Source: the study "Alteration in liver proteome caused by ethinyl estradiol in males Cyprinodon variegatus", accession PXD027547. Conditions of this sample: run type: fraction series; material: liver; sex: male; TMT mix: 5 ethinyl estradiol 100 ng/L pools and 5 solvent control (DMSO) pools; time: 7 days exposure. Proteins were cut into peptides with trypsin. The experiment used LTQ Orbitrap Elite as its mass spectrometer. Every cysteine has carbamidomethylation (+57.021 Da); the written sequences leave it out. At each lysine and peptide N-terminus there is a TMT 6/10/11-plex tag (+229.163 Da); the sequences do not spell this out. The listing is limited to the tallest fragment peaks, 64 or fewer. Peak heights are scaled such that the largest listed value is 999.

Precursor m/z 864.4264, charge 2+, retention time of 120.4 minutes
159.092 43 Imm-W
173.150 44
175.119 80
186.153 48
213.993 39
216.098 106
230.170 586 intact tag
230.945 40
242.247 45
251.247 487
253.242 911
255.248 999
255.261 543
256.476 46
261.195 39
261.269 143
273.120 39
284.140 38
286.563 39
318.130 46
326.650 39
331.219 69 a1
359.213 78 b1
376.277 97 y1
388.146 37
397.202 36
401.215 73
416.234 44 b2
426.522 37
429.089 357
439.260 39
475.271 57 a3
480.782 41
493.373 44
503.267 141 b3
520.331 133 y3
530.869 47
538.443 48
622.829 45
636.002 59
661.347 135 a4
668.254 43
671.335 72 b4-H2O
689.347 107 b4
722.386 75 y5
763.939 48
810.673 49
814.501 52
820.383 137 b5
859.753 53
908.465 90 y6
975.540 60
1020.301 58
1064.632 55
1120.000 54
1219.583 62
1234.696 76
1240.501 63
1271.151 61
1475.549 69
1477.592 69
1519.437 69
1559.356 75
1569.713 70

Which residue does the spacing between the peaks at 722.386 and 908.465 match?
A gap of 186.079 fits tryptophan (W), residue mass 186.079.

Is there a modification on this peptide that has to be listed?
Nope.

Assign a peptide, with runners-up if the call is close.
EGSWMWSDGSK (prob. 99%)

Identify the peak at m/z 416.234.
That peak, m/z 416.234, is b2: the first 2 residues (EG), charge 1+.